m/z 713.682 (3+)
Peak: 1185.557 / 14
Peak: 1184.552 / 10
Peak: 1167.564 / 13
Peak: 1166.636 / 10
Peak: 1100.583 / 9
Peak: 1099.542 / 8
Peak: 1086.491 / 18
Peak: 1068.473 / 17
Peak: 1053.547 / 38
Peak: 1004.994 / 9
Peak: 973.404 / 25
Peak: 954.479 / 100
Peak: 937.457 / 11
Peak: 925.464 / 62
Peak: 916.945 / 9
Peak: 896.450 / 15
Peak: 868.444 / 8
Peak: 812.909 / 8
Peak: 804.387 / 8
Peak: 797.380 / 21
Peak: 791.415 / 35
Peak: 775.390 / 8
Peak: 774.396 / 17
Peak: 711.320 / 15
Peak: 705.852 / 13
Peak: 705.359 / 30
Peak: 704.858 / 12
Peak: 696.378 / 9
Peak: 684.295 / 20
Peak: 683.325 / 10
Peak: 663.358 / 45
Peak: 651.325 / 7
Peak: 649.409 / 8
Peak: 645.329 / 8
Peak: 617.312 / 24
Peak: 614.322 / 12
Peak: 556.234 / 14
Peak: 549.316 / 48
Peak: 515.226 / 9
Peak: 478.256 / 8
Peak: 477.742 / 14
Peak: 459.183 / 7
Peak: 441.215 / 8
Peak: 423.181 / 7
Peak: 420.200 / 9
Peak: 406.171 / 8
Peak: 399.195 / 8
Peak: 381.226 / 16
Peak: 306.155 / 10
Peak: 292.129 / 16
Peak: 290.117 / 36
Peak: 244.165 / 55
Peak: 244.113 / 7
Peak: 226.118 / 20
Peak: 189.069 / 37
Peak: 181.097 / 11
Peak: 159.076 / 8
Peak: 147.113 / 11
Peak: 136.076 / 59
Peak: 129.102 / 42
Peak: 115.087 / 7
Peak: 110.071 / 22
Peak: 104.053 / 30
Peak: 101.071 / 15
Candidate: MGTPQSQDQLVYQNPAHPK 99%
Elemental formula: C92H143N27O30S
Monoisotopic mass: 2138.0215 Da
Backbone bonds with an ion: 13 of 18
Observed mass: 2138.024 Da
Identified fragments:
ion	m/z
y1	147.11
y2	244.17
y3	381.23
y5	549.32
y6	663.36
y7	791.42
y8	954.48
y8(2+)	477.74
y9	1053.55
y10	1166.64
y12(2+)	705.36
y14(2+)	812.91
y16(2+)	925.46
y16(3+)	617.31
b2	189.07
b3	290.12
b5	515.23
b9	973.40
b10	1086.49
b11	1185.56
y1-H2O	129.10
y7-NH3	774.40
y8-NH3	937.46
y14-NH3(2+)	804.39
y16-NH3(2+)	916.95
b10-H2O	1068.47
internal GT	159.08
internal PQ	226.12
internal YQ	292.13
internal PAH	306.16
internal YQN	406.17
internal NPAH	420.20
internal QSQD	459.18
internal PQSQD	556.23
internal PQSQDQ	684.30
immonium Q	101.07
immonium M	104.05
immonium H	110.07
immonium Y	136.08

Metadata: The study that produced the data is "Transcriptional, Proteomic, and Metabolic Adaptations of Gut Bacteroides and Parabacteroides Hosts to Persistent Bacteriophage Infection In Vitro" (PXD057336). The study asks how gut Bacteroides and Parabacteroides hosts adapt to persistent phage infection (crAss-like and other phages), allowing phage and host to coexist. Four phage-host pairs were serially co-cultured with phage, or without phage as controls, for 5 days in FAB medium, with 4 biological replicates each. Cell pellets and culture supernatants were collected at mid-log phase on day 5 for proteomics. The digesting enzyme was trypsin. Fragmentation by HCD; spectra measured on Orbitrap Exploris 480.